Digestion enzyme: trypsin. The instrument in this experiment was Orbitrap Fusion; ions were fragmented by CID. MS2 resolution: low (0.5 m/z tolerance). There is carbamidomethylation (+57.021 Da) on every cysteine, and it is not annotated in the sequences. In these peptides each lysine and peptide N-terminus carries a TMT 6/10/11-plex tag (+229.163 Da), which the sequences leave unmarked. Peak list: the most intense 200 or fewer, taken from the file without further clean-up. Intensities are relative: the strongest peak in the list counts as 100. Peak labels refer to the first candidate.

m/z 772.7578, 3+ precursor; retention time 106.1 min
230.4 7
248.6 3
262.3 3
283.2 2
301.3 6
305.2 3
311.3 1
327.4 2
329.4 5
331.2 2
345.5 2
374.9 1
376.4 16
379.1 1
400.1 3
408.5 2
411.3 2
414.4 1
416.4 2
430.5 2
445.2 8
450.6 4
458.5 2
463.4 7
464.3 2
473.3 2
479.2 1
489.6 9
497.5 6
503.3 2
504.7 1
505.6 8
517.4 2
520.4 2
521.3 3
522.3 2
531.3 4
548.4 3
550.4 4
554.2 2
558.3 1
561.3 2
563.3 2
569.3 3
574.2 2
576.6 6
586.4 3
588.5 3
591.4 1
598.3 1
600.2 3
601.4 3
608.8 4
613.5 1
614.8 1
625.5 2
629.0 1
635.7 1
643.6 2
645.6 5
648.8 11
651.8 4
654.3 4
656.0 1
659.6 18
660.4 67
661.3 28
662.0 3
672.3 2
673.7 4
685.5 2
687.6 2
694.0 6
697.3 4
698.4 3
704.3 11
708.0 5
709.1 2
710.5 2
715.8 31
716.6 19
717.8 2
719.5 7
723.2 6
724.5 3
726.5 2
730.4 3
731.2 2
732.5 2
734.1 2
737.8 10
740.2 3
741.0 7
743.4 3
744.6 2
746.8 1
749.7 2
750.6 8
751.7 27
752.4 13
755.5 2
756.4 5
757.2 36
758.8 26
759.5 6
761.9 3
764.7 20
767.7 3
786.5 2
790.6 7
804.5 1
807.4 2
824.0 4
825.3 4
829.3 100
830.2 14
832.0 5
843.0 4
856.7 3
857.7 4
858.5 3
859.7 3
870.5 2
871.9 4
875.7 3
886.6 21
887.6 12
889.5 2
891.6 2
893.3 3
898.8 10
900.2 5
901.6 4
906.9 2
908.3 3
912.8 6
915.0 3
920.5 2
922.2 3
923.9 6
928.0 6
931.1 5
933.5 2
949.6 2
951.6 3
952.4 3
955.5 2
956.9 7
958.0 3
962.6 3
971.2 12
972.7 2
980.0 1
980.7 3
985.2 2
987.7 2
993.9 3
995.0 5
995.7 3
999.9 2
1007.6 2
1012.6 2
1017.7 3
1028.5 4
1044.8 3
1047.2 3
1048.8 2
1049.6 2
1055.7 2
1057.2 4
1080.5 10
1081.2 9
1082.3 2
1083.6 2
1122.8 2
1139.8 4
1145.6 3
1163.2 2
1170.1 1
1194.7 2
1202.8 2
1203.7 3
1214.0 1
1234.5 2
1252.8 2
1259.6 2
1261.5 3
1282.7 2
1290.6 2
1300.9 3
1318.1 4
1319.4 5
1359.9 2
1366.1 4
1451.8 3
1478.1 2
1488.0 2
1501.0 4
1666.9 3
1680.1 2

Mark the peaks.
a1 301.3, b1 329.4, y1 376.4, b2 416.4, y2 463.4, y2 isotope 464.3, y3 576.6, y9++ 659.6, b4 660.4, b4 isotope 661.3, y10++ 715.8, b5 757.2, y12++ 829.3, y13++ or b6 886.6, b15++ 971.2

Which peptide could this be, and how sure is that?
{"VSEDPELPYMRPPLSK": 0.98}